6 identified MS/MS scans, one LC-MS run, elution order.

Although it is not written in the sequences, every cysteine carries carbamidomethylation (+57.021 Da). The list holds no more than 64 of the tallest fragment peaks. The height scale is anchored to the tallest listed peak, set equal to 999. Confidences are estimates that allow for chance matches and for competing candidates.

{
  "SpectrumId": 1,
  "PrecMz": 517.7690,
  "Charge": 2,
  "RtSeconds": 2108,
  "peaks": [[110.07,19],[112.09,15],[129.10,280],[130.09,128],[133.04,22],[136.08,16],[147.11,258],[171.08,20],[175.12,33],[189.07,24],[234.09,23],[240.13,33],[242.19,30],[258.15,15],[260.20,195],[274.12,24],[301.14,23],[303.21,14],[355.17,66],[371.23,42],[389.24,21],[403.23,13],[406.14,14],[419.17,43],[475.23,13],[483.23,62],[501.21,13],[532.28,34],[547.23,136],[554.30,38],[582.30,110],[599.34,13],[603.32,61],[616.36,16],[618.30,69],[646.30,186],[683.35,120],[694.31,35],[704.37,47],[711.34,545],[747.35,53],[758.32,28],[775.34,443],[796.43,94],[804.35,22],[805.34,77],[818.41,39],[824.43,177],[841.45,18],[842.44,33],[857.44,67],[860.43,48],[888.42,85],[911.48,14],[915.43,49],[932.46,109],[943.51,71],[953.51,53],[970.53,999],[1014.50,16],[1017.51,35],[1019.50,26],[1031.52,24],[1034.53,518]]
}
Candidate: RM[Oxidation]DQVELK [firm]
Mods: oxidation on M2
Matched intensity: 60%
Fragment ions:
b6-CH4SO: 711.34
p: 1034.53
b6: 775.34
y1-H2O: 129.10
y1: 147.11
y2: 260.20
b5: 646.30
b7-CH4SO: 824.43
b4: 547.23
y1-NH3: 130.09
b5-CH4SO: 582.30
b7: 888.42
a5: 618.30
b3-CH4SO: 355.17
b4-CH4SO: 483.23
a6: 747.35
a7: 860.43
b3: 419.17
y3-H2O: 371.23
y2-H2O: 242.19
b6-NH3: 758.32
b4(2+): 274.12
y3: 389.24
y5: 616.36
imm(R-NH3): 112.09
y5-NH3: 599.34

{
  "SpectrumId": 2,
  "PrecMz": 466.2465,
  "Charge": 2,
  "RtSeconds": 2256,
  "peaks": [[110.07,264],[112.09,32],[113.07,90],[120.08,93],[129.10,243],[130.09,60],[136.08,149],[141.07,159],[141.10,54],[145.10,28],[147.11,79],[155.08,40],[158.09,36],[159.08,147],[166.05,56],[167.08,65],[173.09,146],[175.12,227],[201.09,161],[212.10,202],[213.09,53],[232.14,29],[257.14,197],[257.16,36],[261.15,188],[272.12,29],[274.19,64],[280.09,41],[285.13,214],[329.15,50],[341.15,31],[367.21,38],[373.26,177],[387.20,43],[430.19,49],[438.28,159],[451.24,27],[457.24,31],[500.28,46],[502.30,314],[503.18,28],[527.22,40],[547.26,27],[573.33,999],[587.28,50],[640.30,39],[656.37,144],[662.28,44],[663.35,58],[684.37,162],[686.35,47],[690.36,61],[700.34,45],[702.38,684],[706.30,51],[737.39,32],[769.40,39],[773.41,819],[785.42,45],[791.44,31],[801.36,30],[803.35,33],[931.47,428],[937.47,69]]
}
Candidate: GTAEAEVVR [firm]
Mods: none
Matched intensity: 56%
Fragment ions:
y5: 573.33
y7: 773.41
y6: 702.38
y4: 502.30
y1: 175.12
b3-H2O: 212.10
y3: 373.26
y6-H2O: 684.37
AE internal: 201.09
b2-H2O: 141.07
b2: 159.08
TA internal: 173.09
y2: 274.19
TA-H2O internal: 155.08
b7-H2O: 640.30
y2-NH3: 257.16
y1-NH3: 158.09
imm(R-NH3): 112.09
b4-H2O: 341.15
p-H2O(2+): 457.24
AEA internal: 272.12
TA-CO internal: 145.10

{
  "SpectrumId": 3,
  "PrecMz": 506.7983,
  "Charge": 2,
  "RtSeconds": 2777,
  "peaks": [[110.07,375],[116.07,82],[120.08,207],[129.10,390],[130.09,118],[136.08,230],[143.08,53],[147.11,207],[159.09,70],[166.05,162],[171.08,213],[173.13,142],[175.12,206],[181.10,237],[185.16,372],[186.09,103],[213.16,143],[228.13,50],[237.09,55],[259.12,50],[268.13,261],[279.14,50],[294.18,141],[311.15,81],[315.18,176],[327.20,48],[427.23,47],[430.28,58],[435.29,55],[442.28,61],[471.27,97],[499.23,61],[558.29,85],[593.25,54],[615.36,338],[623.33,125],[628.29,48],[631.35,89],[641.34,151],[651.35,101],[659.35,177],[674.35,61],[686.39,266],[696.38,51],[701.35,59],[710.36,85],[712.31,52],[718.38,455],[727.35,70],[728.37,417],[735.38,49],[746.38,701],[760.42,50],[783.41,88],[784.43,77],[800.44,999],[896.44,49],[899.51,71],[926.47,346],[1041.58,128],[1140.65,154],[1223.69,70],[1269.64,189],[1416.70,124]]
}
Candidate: LVNAGQALAR [firm]
Mods: none
Matched intensity: 25%
Fragment ions:
y8: 800.44
a2: 185.16
y6: 615.36
y7: 686.39
y1: 175.12
b2: 213.16
y8-NH3: 783.41
y9: 899.51
y4: 430.28
b3: 327.20

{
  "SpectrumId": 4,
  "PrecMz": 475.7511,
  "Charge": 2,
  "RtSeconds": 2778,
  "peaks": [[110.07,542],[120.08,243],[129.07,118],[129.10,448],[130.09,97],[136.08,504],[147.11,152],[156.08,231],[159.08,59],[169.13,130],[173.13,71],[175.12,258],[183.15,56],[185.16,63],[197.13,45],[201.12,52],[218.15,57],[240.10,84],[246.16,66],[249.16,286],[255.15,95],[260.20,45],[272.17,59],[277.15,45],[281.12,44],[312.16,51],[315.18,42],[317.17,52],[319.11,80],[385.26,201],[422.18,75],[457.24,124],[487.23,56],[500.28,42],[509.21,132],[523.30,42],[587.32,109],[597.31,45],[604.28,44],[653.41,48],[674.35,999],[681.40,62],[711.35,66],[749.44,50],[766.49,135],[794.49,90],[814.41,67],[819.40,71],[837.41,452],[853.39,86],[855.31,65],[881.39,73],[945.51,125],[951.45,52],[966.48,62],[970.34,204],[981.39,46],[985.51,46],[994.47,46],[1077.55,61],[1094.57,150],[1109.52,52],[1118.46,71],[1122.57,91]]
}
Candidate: IYSSDLPR [firm]
Mods: none
Matched intensity: 38%
Fragment ions:
y6: 674.35
imm(Y): 136.08
y7: 837.41
a2: 249.16
y1: 175.12
y3: 385.26
y5: 587.32
y2-NH3: 255.15
y7-H2O: 819.40
y2: 272.17
b2: 277.15
y4: 500.28

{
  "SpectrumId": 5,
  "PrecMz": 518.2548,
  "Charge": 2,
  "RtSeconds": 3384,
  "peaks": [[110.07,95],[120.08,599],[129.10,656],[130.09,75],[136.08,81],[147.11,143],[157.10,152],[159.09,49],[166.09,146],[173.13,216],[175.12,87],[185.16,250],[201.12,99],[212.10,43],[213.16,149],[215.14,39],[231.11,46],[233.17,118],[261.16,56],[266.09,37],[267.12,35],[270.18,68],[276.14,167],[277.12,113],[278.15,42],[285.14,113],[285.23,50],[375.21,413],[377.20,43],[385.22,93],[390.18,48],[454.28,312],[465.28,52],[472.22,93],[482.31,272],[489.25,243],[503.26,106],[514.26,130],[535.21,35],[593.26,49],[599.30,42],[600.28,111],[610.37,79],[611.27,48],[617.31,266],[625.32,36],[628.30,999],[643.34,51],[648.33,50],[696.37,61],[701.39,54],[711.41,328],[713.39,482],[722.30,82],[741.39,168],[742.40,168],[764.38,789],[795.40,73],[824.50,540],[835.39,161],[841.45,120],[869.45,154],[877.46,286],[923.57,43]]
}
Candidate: SLLEEMADK [good]
Mods: none
Matched intensity: 14%
Fragment ions:
y1-H2O: 129.10
a2: 173.13
y7: 835.39
y1: 147.11
b2: 201.12
y6: 722.30
y1-NH3: 130.09
y5: 593.26

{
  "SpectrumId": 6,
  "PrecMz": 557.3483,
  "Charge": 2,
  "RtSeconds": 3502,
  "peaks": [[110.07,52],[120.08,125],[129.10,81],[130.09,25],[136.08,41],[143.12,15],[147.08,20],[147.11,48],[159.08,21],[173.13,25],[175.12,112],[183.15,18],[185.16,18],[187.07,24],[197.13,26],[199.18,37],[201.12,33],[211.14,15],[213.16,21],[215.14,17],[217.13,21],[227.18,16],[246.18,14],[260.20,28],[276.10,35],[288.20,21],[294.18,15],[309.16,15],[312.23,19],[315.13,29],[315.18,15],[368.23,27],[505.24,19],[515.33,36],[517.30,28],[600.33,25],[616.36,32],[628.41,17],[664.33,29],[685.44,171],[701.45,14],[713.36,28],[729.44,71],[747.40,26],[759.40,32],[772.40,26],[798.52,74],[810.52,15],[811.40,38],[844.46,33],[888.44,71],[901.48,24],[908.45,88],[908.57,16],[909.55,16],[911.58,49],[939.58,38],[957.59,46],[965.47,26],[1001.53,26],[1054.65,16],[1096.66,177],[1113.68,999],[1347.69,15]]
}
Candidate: RFQAILPLR [good]
Mods: none
Matched intensity: 46%
Fragment ions:
p: 1113.68
imm(F): 120.08
y1: 175.12
b6: 729.44
a8: 911.58
y8: 957.59
b8: 939.58
b5: 616.36
y3-NH3: 368.23
y2: 288.20
y7: 810.52
a6: 701.45

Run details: Protein digestion was performed with trypsin. Instrument | Orbitrap Exploris 480.